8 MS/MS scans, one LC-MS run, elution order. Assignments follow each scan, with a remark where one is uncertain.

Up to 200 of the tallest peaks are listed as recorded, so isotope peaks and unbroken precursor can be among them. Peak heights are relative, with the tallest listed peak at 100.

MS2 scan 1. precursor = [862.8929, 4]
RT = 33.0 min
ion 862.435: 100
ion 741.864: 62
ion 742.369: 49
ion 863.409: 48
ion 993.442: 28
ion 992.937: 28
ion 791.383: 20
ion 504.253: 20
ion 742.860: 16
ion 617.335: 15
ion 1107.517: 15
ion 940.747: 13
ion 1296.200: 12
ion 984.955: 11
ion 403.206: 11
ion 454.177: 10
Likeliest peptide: KAAEAHVDAHYYEQNEQPTGTC[Propionamide]AAC[Propionamide]ITGGNR with an M+1 precursor
Assignment confidence: 0.60
Identified fragments:
y_4 403.21
y_5 504.25
y_6 617.34
y_7 791.38
b_17^2 992.94
b_17^2 13C 993.44
y_10 1107.52

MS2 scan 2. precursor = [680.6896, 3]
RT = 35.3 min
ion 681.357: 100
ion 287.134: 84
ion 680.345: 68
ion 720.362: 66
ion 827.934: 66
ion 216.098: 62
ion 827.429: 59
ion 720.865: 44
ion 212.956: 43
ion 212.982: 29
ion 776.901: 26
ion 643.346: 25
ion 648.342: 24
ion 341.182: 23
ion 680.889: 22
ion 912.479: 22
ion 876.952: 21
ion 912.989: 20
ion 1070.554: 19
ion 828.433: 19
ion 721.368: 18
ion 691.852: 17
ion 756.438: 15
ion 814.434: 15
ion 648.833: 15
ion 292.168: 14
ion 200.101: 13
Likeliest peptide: TNAVTLGSGPAGQELGPGEKR with an M+1 precursor
Assignment confidence: 0.99
Share of listed intensity explained: 62%
Stretches of unproven order: T1-N2, G9-A11, G12-E14, G16-R21
Identified fragments:
b_2 216.10
b_3 287.13
y_6 643.35
y_13^2 648.34
y_14^2 691.85
y_15^2 720.36
y_15^2 13C 720.87
y_15^2 13C2 721.37
y_7 756.44
y_16^2 776.90
y_17^2 827.43
y_17^2 13C 827.93
y_17^2 13C2 828.43
y_18^2 876.95
y_19^2 912.48
y_10 1070.55

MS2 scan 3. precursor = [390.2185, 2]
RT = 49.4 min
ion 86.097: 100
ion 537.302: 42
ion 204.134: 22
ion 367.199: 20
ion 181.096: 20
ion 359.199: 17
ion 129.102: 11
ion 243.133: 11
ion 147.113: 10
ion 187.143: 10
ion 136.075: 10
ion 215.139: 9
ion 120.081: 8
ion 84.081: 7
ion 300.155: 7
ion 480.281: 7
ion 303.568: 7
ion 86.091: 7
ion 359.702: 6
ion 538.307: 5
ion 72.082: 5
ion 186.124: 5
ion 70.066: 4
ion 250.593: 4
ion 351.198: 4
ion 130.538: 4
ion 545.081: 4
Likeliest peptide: IEGLYGK
Assignment confidence: 0.98
Share of listed intensity explained: 73%
Stretches of unproven order: I1-E2
Identified fragments:
imm(K-NH3) 84.08
imm(L/I) 86.10
y_1-H2O 129.10
imm(Y) 136.08
y_1 147.11
y_2-H2O 186.12
y_2 204.13
a_2 215.14
b_2 243.13
b_3 300.16
y_3 367.20
y_4 480.28
y_5 537.30
y_5 13C 538.31

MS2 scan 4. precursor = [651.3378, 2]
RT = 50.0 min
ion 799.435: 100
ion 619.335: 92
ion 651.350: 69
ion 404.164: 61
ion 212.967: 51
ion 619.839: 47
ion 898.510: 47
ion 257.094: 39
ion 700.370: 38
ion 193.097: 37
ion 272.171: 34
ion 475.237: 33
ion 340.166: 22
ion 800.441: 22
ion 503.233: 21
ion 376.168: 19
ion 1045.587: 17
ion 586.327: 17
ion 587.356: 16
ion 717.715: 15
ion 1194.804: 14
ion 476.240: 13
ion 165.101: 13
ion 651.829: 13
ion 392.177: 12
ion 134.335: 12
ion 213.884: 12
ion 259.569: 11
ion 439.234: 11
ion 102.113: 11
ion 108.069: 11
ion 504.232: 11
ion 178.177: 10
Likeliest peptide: [Formyl]-PMFVVNTNVPR
Assignment confidence: 0.85
Share of listed intensity explained: 50%
Stretches of unproven order: P1-M2, T7-V9, P10-R11
Identified fragments:
b_2 257.09
y_2 272.17
a_3 376.17
b_3 404.16
a_4 475.24
a_4 13C 476.24
b_4 503.23
b_4 13C 504.23
y_5 586.33
y_6 700.37
y_7 799.44
y_7 13C 800.44
y_8 898.51
y_9 1045.59

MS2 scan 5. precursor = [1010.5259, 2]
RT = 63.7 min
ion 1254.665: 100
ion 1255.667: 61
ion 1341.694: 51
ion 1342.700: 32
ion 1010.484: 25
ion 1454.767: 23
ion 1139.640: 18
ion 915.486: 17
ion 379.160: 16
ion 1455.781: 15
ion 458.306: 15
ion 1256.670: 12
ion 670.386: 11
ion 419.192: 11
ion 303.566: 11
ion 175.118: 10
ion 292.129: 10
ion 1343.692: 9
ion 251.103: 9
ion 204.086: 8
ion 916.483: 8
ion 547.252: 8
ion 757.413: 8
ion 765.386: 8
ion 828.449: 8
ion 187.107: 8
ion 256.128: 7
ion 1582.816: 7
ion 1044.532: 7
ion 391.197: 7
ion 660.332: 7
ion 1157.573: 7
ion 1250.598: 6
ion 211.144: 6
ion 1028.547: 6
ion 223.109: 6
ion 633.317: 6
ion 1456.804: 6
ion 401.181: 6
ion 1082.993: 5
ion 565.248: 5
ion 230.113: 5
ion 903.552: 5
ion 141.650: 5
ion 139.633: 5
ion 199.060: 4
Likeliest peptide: SVSYQLSPLESASPDALVR with an M+1 precursor
Assignment confidence: 0.99
Share of listed intensity explained: 74%
Stretches of unproven order: S1-V2, S3-Q5, P8-L9, P14-D15, A16-V18
Identified fragments:
y_1 175.12
b_2 187.11
int PL 211.14
int SY-CO 223.11
int SY 251.10
b_3-H2O 256.13
int YQ 292.13
int SYQ 379.16
b_4-H2O 419.19
y_4 458.31
b_5-H2O 547.25
b_6-H2O 660.33
y_6 670.39
y_7 757.41
y_8 828.45
y_9 915.49
y_9 13C 916.48
y_10 1044.53
y_12 1254.67
y_12 13C 1255.67
y_12 13C2 1256.67
y_13 1341.69
y_13 13C 1342.70
y_14 1454.77
y_14 13C 1455.78

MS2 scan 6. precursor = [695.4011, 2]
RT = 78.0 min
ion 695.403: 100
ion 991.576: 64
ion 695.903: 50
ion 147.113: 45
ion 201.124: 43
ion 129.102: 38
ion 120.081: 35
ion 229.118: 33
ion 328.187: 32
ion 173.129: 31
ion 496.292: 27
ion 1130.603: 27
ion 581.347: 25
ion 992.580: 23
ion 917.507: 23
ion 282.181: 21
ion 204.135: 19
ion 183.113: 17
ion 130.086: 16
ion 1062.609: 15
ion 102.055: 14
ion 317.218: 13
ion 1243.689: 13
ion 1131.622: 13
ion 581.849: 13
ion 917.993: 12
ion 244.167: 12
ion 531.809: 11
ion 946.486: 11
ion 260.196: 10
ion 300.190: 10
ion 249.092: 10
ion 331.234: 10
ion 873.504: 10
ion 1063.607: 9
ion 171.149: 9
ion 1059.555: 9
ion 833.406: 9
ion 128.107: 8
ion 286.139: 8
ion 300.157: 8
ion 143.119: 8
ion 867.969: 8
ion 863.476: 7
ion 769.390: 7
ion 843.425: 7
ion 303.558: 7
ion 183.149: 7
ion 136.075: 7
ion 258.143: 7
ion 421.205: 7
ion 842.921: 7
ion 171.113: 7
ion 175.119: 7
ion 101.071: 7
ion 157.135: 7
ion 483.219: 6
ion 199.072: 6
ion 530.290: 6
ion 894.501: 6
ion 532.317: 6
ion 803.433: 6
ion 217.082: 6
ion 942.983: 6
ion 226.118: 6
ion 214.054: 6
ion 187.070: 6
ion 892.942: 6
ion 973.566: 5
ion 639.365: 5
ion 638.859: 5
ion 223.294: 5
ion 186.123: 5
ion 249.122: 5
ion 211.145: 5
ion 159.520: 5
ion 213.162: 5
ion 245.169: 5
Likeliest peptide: LDVAPISDIIAIK plus a sodium ion in place of a proton (+21.982 Da), site not determined
Assignment confidence: 0.90
Identified fragments:
y_1-H2O 129.10
y_1-NH3 130.09
int VA-CO 143.12
y_1 147.11
int VA 171.11
int PI-CO 183.15
a_2 201.12
int PI 211.15
b_2 229.12
y_2 260.20
int API 282.18
int DVA 286.14
a_3 300.19
b_3 328.19
y_3 331.23
y_9^2 496.29
y_10^2 531.81
y_11^2 581.35
y_11^2 13C 581.85
y_12^2 638.86
y_12^2 13C 639.37
precursor^2 695.40
precursor^2 13C 695.90
b_8 833.41
b_9 946.49
y_9-H2O 973.57
y_9 991.58
y_9 13C 992.58
b_10 1059.56
y_10 1062.61
y_10 13C 1063.61
b_11 1130.60
b_12 1243.69

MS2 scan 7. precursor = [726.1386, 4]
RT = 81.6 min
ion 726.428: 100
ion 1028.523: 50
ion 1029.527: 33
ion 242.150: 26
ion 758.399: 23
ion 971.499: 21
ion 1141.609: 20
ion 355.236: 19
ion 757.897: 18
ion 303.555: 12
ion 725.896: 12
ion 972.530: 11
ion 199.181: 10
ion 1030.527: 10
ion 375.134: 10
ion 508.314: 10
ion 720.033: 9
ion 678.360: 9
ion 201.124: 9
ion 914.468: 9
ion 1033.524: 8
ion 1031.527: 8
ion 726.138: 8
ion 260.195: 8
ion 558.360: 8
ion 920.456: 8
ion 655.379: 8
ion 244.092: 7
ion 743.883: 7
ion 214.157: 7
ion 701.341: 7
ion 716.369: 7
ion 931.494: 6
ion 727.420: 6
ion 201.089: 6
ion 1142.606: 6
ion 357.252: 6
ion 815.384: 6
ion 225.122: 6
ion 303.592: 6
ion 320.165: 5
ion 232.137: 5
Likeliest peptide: IQLISNM[Oxidation]LDKVNEMIIGGGMAFTFLK with an M+2 precursor
Assignment confidence: 0.50
Other candidates: IQLISNMLDKVNEM[Oxidation]IIGGGMAFTFLK with an M+2 precursor - 0.30; IQLISN[Deamidated]M[Oxidation]LDKVNEMIIGGGMAFTFLK with an M+1 precursor - 0.05
Identified fragments under the best match:
int IS 201.12
a_2 214.16
b_2-NH3 225.12
b_2 242.15
int NE 244.09
y_2 260.20
b_3 355.24
int NEM 375.13
y_4 508.31
y_5 655.38
b_13^2 757.90
b_13^2 13C 758.40
y_8 914.47
y_9 971.50
y_10 1028.52
y_10 13C 1029.53
y_10 13C2 1030.53
y_10 13C3 1031.53
y_19-H2O^2 1033.52
y_11 1141.61
y_11 13C 1142.61

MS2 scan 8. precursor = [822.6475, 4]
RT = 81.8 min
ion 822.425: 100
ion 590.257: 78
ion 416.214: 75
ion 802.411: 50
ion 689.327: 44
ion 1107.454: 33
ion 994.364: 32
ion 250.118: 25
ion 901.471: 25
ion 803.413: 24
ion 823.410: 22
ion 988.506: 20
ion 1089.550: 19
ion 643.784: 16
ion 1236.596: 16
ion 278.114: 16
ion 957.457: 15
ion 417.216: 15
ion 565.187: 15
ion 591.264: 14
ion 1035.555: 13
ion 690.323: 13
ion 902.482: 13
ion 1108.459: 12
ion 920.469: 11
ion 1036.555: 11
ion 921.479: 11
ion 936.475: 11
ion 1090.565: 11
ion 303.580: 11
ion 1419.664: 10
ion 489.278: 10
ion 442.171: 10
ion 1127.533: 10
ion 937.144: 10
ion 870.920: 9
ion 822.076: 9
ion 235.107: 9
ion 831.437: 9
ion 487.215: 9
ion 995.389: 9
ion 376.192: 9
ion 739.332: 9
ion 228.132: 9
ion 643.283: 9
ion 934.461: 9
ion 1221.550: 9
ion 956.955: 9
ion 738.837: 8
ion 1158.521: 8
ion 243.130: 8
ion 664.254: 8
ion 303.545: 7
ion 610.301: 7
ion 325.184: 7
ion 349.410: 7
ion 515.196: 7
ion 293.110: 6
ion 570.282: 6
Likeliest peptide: NYDGDVQSDILAQGFGSLGLM[Oxidation]TSVLVC[Propionamide]PDGK with an M+1 precursor
Assignment confidence: 0.90
Share of listed intensity explained: 54%
Stretches of unproven order: N1-Y2, D3-D5, Q7-D9, L11-Q13, G14-L20, P28-K31
Identified fragments:
int VQ 228.13
a_2 250.12
b_2 278.11
y_4 416.21
y_4 13C 417.22
b_5 565.19
y_5 590.26
y_5 13C 591.26
b_6 664.25
y_6 689.33
y_7 802.41
y_7 13C 803.41
y_8 901.47
y_8 13C 902.48
y_18^2 934.46
y_9 988.51
b_9 994.36
y_10 1089.55
b_10 1107.45
b_10 13C 1108.46
y_11 1236.60

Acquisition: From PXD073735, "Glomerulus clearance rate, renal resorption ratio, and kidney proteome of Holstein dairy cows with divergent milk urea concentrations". Biological source: Bos taurus. Sample details: strain: German Holstein; material: kidney cortex and medulla; medium: total mixed ration, 15% crude protein. Proteins were digested with trypsin. Source instrument: Q Exactive HF.